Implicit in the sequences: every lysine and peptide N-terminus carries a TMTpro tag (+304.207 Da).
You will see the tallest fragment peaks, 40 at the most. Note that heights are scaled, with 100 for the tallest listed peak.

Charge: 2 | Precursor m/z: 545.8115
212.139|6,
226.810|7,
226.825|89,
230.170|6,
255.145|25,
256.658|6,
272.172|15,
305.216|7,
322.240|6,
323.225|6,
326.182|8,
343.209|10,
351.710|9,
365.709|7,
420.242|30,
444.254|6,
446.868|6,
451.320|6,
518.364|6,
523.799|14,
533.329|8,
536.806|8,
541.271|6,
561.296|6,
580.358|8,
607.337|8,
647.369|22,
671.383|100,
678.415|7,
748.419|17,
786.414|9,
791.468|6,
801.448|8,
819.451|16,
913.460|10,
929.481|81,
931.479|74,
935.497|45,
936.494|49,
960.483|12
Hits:
- DINTAPR (confidence 0.99)
Molecular formula: C40[13C]7H80N12[15N]2O15; Bond coverage: 5 of 6; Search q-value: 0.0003; Protein match: Flagellar L-ring protein (flgH, Q6MQD8); Position in protein: 41-47; Neutral mass: 1089.608 Da; Order taken from the database: P6-R7
Assignments: 272.172 -> y2 | 343.209 -> y3 | 444.254 -> y4 | 671.383 -> y6 | 420.242 -> b1 | 533.329 -> b2 | 647.369 -> b3 | 748.419 -> b4 | 819.451 -> b5 | 255.145 -> y2-NH3 | 326.182 -> y3-NH3 | 541.271 -> y5-NH3 | 801.448 -> b5-H2O | 536.806 -> p-H2O++ | 305.216 -> tag ion

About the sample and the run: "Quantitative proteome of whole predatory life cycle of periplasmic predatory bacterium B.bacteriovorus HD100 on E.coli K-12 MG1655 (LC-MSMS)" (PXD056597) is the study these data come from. organism=Bdellovibrio bacteriovorus HD100. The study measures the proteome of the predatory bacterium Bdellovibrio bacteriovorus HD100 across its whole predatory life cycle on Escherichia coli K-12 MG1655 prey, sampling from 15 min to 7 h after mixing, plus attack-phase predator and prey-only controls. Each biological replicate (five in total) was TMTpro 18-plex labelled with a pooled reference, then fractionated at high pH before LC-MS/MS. Conditions of this sample: strain: HD100 and K-12 MG1655; material: cell pellet; genotype: wild type; medium: Ca/HEPES buffer. The peptides come from proteins digested with trypsin. Data acquired on Orbitrap Fusion Lumos.